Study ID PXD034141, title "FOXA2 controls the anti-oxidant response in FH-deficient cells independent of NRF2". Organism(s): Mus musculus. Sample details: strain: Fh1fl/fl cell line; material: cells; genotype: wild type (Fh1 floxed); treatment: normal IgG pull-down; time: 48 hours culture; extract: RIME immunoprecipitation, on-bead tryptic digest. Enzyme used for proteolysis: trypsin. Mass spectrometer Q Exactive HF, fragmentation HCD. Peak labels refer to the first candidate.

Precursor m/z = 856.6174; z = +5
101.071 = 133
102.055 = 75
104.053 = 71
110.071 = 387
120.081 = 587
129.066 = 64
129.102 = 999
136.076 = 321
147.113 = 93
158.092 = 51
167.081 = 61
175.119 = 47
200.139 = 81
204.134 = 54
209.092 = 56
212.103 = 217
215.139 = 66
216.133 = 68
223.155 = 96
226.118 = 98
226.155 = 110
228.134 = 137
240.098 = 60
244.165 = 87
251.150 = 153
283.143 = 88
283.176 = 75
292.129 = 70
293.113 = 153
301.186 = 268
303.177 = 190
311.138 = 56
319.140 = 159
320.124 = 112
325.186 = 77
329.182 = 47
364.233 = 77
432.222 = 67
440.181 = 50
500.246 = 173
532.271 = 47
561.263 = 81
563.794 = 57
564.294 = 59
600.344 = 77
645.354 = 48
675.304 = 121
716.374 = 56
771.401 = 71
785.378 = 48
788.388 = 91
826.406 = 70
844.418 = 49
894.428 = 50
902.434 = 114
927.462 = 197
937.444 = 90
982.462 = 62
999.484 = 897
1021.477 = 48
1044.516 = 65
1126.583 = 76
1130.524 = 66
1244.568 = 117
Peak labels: y1 +R (175.119), y2 +Q (303.177), y3 +E (432.222), y4 +E (561.263), y5 +N (675.304), y6 +L (788.388), y7 +N (902.434), y8 +P (999.484), y8^2 (500.246), y9 +M (1130.524), y10 +N (1244.568), b7 (771.401), y1-NH3 (158.092), y8-NH3 (982.462), PNL internal (325.186), FYE internal (440.181), immonium Q (101.071), immonium E (102.055), immonium M (104.053), immonium F (120.081), immonium Y (136.076)
ID: KLNESQAPKADNNFNKEQQNAFYEILNMPNLNEEQR (confidence 90%)
Mods: none
Theoretical neutral mass: 4278.0400 Da
Mass error: +2.5 ppm
Backbone bonds with an ion: 11 of 35
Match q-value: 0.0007
Protein: Immunoglobulin G-binding protein A (spa, P38507)
Residues whose order the peaks leave open: K1-A7, P8-L26